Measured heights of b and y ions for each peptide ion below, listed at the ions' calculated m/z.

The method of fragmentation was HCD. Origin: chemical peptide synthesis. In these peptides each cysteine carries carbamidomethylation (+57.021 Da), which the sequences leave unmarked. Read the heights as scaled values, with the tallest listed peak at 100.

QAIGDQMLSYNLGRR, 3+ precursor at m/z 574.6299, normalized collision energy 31
175.12/3 = y1,
200.10/6 = b2,
313.19/3 = b3,
389.72/2 = y6^2,
433.24/6 = y7^2,
489.78/9 = y8^2,
555.30/13 = y9^2,
615.37/1 = y5,
619.33/33 = y10^2,
676.84/19 = y11^2,
705.35/100 = y12^2,
761.89/50 = y13^2,
774.39/2 = b14^2,
778.43/1 = y6,
797.41/9 = y14^2,
865.46/1 = y7

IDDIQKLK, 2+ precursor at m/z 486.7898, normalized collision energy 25
147.11/15 = y1,
229.12/34 = b2,
260.20/6 = y2,
344.15/26 = b3,
372.73/35 = y6^2,
388.29/8 = y3,
430.25/44 = y7^2,
457.23/4 = b4,
516.35/24 = y4,
585.29/2 = b5,
629.43/18 = y5,
713.38/8 = b6,
744.46/73 = y6,
826.47/16 = b7,
859.49/100 = y7

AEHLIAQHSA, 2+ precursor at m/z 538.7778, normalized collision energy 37
177.09/11 = y2,
201.09/6 = b2,
314.15/50 = y3,
338.15/100 = b3,
382.21/1 = b7^2,
438.74/14 = y8^2,
442.20/6 = y4,
450.74/5 = b8^2,
451.23/50 = b4,
494.25/5 = b9^2,
503.26/7 = y9^2,
513.24/19 = y5,
564.31/29 = b5,
626.33/24 = y6,
635.35/21 = b6,
739.41/16 = y7,
763.41/22 = b7,
876.47/5 = y8

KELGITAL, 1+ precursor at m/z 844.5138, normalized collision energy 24
258.14/4 = b2,
371.23/16 = b3,
428.25/7 = b4,
541.33/100 = b5,
587.38/23 = y6,
642.38/54 = b6,
713.42/92 = b7,
716.42/13 = y7

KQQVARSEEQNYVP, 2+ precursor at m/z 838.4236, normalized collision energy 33
116.07/24 = y1,
215.14/10 = y2,
257.16/9 = b2,
385.22/5 = b3,
528.78/6 = b9^2,
592.80/27 = b10^2,
649.83/100 = b11^2,
731.36/59 = b12^2,
780.89/16 = b13^2,
1056.54/13 = b9,
1184.60/7 = b10,
1298.64/11 = b11,
1461.71/5 = b12

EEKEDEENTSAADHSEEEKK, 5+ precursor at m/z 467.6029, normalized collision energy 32
147.11/36 = y1,
275.21/24 = y2,
358.17/12 = y9^3,
381.85/13 = y10^3,
443.72/43 = y7^2,
501.23/25 = y8^2,
536.75/71 = y9^2,
572.27/100 = y10^2,
615.78/54 = y11^2,
631.26/14 = b5,
749.37/21 = y6

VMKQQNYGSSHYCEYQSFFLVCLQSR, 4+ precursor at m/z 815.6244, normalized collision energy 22
175.12/6 = y1,
231.12/1 = b2,
252.15/1 = y4^2,
262.15/23 = y2,
332.17/13 = y5^2,
381.70/21 = y6^2,
390.21/28 = y3,
438.24/14 = y7^2,
503.29/30 = y4,
511.78/15 = y8^2,
571.58/1 = b14^3,
585.31/3 = y9^2,
615.33/2 = b5,
625.93/1 = b15^3,
628.83/1 = y10^2,
663.32/100 = y5,
668.62/6 = b16^3,
697.63/11 = b17^3,
712.32/1 = b12^2,
729.37/5 = b6,
746.65/3 = b18^3,
762.39/84 = y6,
795.67/7 = b19^3,
833.37/3 = b20^3,
856.86/7 = b14^2,
866.39/2 = b21^3,
875.48/41 = y7,
938.39/6 = b15^2,
1002.42/9 = b16^2,
1022.55/25 = y8,
1045.94/12 = b17^2,
1119.47/22 = b18^2,
1169.61/3 = y9,
1184.53/3 = y19^2,
1193.01/14 = b19^2,
1249.55/7 = b20^2,
1256.65/4 = y10,
1299.08/2 = b21^2

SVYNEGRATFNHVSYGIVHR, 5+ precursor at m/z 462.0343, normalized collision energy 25
156.59/7 = y2^2,
175.12/18 = y1,
187.11/64 = b2,
206.13/25 = y3^2,
262.67/5 = y4^2,
291.18/7 = y5^2,
312.18/55 = y2,
356.53/5 = y9^3,
372.71/6 = y6^2,
411.25/59 = y3,
416.23/16 = y7^2,
443.57/3 = y11^3,
459.55/10 = b12^3,
465.76/14 = y8^2,
524.33/4 = y4,
534.29/10 = y9^2,
571.97/25 = y15^3,
581.35/21 = y5,
591.31/6 = y10^2,
614.98/57 = y16^3,
653.00/100 = y17^3,
688.82/7 = b12^2,
707.35/9 = y18^3,
740.38/8 = y19^3,
744.42/13 = y6,
831.45/50 = y7,
891.91/5 = b16^2,
930.52/6 = y8

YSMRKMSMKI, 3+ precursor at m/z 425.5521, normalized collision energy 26
132.10/18 = y1,
251.10/6 = b2,
260.20/9 = y2,
478.27/8 = y4,
508.23/4 = b8^2,
512.78/29 = y8^2,
556.29/100 = y9^2,
572.28/24 = b9^2,
609.31/3 = y5,
666.34/4 = b5,
1015.45/8 = b8